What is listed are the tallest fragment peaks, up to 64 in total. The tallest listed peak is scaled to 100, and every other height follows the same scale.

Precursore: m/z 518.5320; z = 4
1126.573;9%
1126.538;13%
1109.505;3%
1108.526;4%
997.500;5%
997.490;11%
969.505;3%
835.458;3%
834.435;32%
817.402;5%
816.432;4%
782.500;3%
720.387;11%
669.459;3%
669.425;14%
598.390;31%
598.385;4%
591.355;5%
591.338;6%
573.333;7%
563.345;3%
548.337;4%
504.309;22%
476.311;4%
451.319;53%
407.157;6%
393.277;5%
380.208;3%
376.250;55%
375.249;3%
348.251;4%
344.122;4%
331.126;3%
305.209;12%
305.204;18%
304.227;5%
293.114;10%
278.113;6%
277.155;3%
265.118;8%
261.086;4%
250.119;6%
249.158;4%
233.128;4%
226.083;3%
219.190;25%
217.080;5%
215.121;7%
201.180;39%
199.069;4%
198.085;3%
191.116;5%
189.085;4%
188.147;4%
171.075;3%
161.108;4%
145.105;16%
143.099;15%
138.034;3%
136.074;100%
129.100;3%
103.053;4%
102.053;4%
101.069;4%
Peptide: [+304.2054]-AQSENYEYLAFK[+304.2054]
Probability correct: 0.99
Modified residues: an iTRAQ 8-plex tag on the N-terminus and an iTRAQ 8-plex tag on K12
Theoretical neutral mass: 2070.0883 Da
Bond coverage: 11 of 11
Precursor neutral mass: 2070.099 Da
Fragment assignments:
- 136.074: imm(Y)
- 199.069: int(SE-H2O)
- 217.080: int(SE)
- 250.119: int(NY-CO)
- 265.118: int(YE-CO)
- 277.155: int(YL)
- 278.113: int(NY)
- 293.114: int(YE)
- 331.126: int(SEN)
- 348.251: a1
- 376.250: b1
- 407.157: int(ENY)
- 451.319: y1
- 476.311: a2
- 504.309: b2
- 563.345: a3
- 573.333: b3-H2O
- 591.338: b3
- 598.385: y2
- 669.425: y3
- 720.387: b4
- 782.500: y4
- 817.402: b5-NH3
- 834.435: b5
- 997.490: b6
- 1108.526: b7-H2O
- 1109.505: b7-NH3
- 1126.538: b7

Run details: The sample is from Arachis hypogaea. Experimental condition: run type: fraction series; material: shell; extract: high-pH reversed-phase peptide fraction; itraq channels: mixed treatment conditions. The proteins were cleaved with trypsin. Spectra from TripleTOF 5600.